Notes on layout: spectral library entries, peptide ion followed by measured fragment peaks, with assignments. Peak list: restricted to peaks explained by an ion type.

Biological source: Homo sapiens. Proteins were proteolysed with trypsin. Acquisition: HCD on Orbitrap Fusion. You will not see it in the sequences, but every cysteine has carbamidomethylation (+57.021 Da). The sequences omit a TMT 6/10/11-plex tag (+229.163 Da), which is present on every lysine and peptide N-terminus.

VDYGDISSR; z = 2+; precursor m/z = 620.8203
136.07 0.06 immonium Y, 158.09 0.13 y1-NH3, 175.12 0.50 y1, 230.17 1.00 intact tag
301.24 0.08 a1, 329.24 0.08 b1, 332.16 0.06 y3-NH3, 444.26 0.25 b2
451.14 0.05 internal DYGD, 462.27 0.37 y4, 664.34 0.07 b4, 779.37 0.46 b5
797.38 0.21 y7, 912.40 0.07 y8
Match confidence: 0.99